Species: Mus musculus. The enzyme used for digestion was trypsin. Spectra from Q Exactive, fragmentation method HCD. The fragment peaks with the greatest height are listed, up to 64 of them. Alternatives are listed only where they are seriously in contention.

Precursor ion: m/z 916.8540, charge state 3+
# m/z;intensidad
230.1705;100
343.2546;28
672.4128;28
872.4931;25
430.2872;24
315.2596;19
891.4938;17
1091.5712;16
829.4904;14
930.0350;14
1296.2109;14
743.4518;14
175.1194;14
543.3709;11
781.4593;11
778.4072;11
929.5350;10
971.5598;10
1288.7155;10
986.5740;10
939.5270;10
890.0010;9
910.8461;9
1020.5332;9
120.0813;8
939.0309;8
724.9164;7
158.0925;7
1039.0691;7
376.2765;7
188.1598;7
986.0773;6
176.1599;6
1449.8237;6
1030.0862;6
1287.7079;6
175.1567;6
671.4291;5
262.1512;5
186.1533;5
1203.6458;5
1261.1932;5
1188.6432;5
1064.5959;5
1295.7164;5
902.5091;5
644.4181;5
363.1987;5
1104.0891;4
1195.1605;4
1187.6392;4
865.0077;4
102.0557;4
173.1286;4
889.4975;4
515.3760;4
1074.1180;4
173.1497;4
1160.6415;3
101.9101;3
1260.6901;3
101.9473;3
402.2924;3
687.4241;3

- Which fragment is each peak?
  {"175.1194": "y1 +R", "262.1512": "y2 +S", "363.1987": "y3 +T", "778.4072": "y7", "891.4938": "y8 +L", "1020.5332": "y9 +E", "1091.5712": "y10 +A", "724.9164": "y11(2+) +K(tmt)", "781.4593": "y12(2+) +L", "889.4975": "y14(2+) +SE", "939.0309": "y15(2+) +V", "1039.0691": "y17(2+) +AE", "1203.6458": "y20(2+) +SLE", "343.2546": "b1 +(tmt)-L", "430.2872": "b2 +S", "543.3709": "b3 +L", "672.4128": "b4 +E", "743.4518": "b5 +A", "872.4931": "b6 +E", "971.5598": "b7 +V", "1187.6392": "b9 +SE", "829.4904": "b11(2+) +LK(tmt)", "865.0077": "b12(2+) +A", "929.5350": "b13(2+) +E", "986.0773": "b14(2+) +L", "1287.7079": "b20(2+)", "158.0925": "y1-NH3", "930.0350": "y15-H2O(2+)", "1064.5959": "b16-NH3(2+)", "315.2596": "a1", "402.2924": "a2", "515.3760": "a3", "644.4181": "a4", "910.8461": "prec-H2O(3+)", "671.4291": "internal ELK(tmt)A", "687.4241": "internal SELK(tmt)", "102.0557": "immonium E", "230.1705": "cleaved tag", "890.0010": "y14(2+)+i", "939.5270": "y15(2+)+i", "986.5740": "b14(2+)+i", "1188.6432": "b9+i"}

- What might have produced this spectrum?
  1) (tmt)-LSLEAEVSELK(tmt)AELSSLQTSR (prob. 99%)